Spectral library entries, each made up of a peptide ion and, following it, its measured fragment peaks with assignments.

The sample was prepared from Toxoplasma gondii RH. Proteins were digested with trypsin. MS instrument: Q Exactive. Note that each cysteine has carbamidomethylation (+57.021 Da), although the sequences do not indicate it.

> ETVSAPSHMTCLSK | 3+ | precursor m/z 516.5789
110.0715	60	imm H
120.0810	20	?
129.1025	100	y1-H2O+
130.0867	29	y1-NH3+
131.0816	39	?
136.0761	15	?
140.0708	61	?
147.1131	51	y1+
157.0973	24	?
157.1342	14	?
158.0812	13	?
158.0933	16	?
159.0771	16	?
159.1134	13	?
167.0817	19	?
169.0971	32	?
173.1289	28	?
175.1194	97	?
185.0923	71	?
187.1082	19	?
195.0766	31	?
201.1239	15	?
203.1031	21	a2+
213.0871	44	b2-H2O+
215.1398	14	?
216.1348	16	y2-H2O+
225.0994	14	?
234.1452	39	y2+
240.1344	19	?
246.0917	15	?
251.1673	23	?
258.1609	12	?
259.1408	35	?
266.1499	23	?
286.1562	32	?
294.1482	15	?
322.1527	14	internal-PSH
343.1996	15	?
358.2179	13	?
381.1788	26	?
438.7080	58	y7++
472.2137	13	?
482.2166	21	?
498.2384	13	?
498.3302	67	?
500.2859	32	?
507.2592	22	y4+
530.7499	94	y9++
566.2726	15	y10++
608.3103	42	y5+
609.7862	20	y11++
610.2955	12	?
616.3113	12	?
645.3344	19	?
676.3618	19	?
687.3482	13	?
733.3800	12	?
739.3502	61	y6+
835.3979	13	?
848.4138	22	?
876.4041	29	y7+
919.4520	15	?
963.4442	30	y8+
1060.4922	29	y9+
Reliability: 99%

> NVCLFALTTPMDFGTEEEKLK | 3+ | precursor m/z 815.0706
169.0977	18	?
183.1499	35	?
185.0924	13	?
185.1290	5	?
186.1242	100	a2+
191.1185	8	?
201.1059	10	?
211.1447	32	?
214.1189	32	b2+
219.1133	15	?
246.1281	46	?
249.1602	37	?
254.1508	13	?
260.1971	9	y2+
261.1591	9	?
268.1658	16	internal-ALT-H2O
274.1226	30	?
277.1560	26	?
283.1403	24	?
286.1769	5	internal-ALT
298.1767	8	?
305.8267	5	?
332.1983	19	internal-LFA
344.1287	23	internal-PMD
348.1926	9	?
357.1214	8	b3-NH3+
359.1938	33	?
369.2130	14	?
374.1506	44	b3+
388.2910	9	y3+
396.2258	9	?
415.2354	10	?
421.1905	32	internal-CLF
431.2299	10	?
449.2364	5	?
492.2277	14	internal-CLFA
517.3445	6	?
519.2221	11	?
530.3023	14	?
590.2614	19	?
646.3802	9	y5+
705.2825	15	?
712.3441	33	y12++
762.8603	9	y13++
763.3657	11	y13++ M+1
776.3260	11	?
787.3915	6	?
876.4557	8	?
890.3731	32	?
933.4900	23	y8+
989.4392	19	?
1080.5609	30	y9+
1102.5065	5	?
1164.4895	5	?
1195.5868	24	y10+
1199.5765	33	?
1200.5796	34	?
1277.5616	9	?
1326.6284	7	y11+
1405.6685	5	y12-H2O+
1423.6838	84	y12+
1524.7336	21	y13+
1525.7113	13	?
1625.7922	17	y14+
Reliability: 99%